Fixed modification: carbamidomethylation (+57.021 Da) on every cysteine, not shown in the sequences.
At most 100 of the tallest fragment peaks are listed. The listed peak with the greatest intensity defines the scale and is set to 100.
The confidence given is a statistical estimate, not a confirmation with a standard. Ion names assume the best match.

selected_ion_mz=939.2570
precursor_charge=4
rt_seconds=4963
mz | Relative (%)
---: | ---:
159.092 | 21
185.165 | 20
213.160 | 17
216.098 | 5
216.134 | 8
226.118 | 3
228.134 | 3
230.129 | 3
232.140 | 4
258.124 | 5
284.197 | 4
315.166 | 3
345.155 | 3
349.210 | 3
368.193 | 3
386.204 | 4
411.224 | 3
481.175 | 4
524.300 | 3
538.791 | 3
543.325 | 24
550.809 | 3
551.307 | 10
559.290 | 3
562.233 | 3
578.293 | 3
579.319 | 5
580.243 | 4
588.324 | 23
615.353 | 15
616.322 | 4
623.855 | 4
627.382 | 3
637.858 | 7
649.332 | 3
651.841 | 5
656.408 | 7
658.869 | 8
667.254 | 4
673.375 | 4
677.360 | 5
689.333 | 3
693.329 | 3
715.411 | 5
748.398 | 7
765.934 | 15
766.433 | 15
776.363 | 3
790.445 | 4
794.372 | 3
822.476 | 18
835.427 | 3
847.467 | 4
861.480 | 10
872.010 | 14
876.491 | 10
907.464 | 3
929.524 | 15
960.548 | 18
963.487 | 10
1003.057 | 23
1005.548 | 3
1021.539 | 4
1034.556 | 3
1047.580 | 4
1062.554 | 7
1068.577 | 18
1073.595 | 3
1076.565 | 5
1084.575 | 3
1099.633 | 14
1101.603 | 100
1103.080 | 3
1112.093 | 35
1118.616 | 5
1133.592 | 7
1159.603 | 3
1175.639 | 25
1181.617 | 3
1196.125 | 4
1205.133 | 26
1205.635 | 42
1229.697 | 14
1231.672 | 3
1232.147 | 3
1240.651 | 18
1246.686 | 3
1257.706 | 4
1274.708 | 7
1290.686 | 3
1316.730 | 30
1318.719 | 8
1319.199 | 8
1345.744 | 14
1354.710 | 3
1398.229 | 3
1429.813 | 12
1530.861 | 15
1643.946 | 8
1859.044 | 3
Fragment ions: 159.09 [immonium W]; 185.17 [a2]; 213.16 [b2]; 216.10 [internal TN]; 216.13 [internal SK]; 226.12 [internal PQ]; 228.13 [internal AGV]; 230.13 [internal AW-CO]; 232.14 [y2]; 258.12 [internal AW]; 284.20 [b3]; 315.17 [internal VSAG]; 345.16 [internal AWS]; 386.20 [internal VATN]; 481.18 [internal SMFD]; 524.30 [b10(2+)]; 543.33 [y5]; 550.81 [b11-H2O(2+)]; 551.31 [y10(2+)]; 559.29 [internal PQGYL]; 579.32 [b12-H2O(2+)]; 588.32 [b12(2+)]; 615.35 [y11(2+)]; 627.38 [b6]; 637.86 [b13(2+)]; 656.41 [y6]; 658.87 [y12(2+)]; 673.38 [b14(2+)]; 715.41 [y13(2+)]; 765.93 [y14(2+)]; 766.43 [y14(2+) M+1]; 790.45 [b7]; 822.48 [y15(2+)]; 861.48 [b8]; 872.01 [y16(2+)]; 876.49 [y8]; 929.52 [y17(2+)]; 960.55 [b9]; 1003.06 [y18(2+)]; 1047.58 [b10]; 1068.58 [y19(2+)]; 1084.58 [y10-NH3]; 1101.60 [y10]; 1103.08 [y20-H2O(2+)]; 1112.09 [y20(2+)]; 1118.62 [b11]; 1175.64 [b12]; 1196.13 [y21-H2O(2+)]; 1205.13 [y21(2+)]; 1205.64 [y21(2+) M+1]; 1229.70 [y11]; 1232.15 [y22-NH3(2+)]; 1240.65 [y22(2+)]; 1274.71 [b13]; 1316.73 [y12]; 1345.74 [b14]; 1429.81 [y13]; 1530.86 [y14]; 1643.95 [y15]
Peptide call: IVATNKYAVSAGVAWSMFDVLTLSKPQGYLPTLGR, 0.99
Modifications: none | Elemental formula: C173H273N43O48S | Monoisotopic mass: 3752.9964 Da | Precursor mass error: +0.7 ppm | Share of listed intensity explained: 81% | Source protein: NADH dehydrogenase [ubiquinone] 1 alpha subcomplex subunit 11 (ND-B14.7, Q7JYH3) | Position in protein: 21-55 | Stretches of unproven order: I1-V2, T4-K6, P26-Q27, G28-Y29, P31-L33, G34-R35

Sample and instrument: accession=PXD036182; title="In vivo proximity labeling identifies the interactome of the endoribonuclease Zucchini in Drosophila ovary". The sample material stems from Drosophila melanogaster. Sample conditions: material: ovary; genotype: transgenic Zucchini-TurboID; treatment: bait: Zucchini-TurboID; extract: streptavidin-enriched biotinylated peptides. Digested with trypsin. Fragmentation was carried out by HCD, with Orbitrap Eclipse as the instrument.